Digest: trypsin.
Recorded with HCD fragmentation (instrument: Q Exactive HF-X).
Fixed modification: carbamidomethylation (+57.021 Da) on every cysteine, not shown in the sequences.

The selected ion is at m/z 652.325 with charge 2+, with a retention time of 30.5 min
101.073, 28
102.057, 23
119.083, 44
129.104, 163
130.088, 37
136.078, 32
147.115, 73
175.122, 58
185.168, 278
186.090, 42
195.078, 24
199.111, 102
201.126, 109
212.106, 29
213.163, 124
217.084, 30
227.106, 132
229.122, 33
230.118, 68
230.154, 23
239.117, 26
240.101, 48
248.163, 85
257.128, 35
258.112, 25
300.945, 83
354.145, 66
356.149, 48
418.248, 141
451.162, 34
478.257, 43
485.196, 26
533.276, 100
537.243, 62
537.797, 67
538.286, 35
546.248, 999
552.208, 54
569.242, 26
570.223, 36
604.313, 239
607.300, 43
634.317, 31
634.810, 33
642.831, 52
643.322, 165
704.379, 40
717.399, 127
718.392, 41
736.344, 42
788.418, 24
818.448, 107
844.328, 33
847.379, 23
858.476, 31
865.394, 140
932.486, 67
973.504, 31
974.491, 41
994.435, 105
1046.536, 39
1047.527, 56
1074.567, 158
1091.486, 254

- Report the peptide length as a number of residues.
  11 amino acid residues.

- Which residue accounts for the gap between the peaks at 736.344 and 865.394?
  The peaks are 129.050 apart, matching glutamate (E) with residue mass 129.043.

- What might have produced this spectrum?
  LVPEEEETETK (0.99)

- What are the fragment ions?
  [(546.248, "y9++"), (185.168, "a2"), (1091.486, "y9"), (643.322, "precursor-H2O++"), (129.104, "y1-H2O"), (865.394, "y7"), (227.106, "PE internal"), (213.163, "b2"), (994.435, "y8"), (199.111, "PE-CO internal"), (248.163, "y2"), (147.115, "y1"), (537.243, "y9-H2O++"), (356.149, "PEE internal"), (478.257, "y4"), (607.300, "y5"), (736.344, "y6"), (130.088, "y1-NH3"), (485.196, "PEEE internal"), (847.379, "y7-H2O"), (102.057, "imm E"), (230.154, "y2-H2O")]

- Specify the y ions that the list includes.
  y1, y2, y4, y5, y6, y7, y8 and y9.

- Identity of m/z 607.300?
  m/z 607.300 is identified as y5, representing the last 5 residues (ETETK), charge 1+.

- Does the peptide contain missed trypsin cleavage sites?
  No missed sites.

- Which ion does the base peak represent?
  m/z 546.248 = y9++; the last 9 residues (PEEEETETK), charge 2+.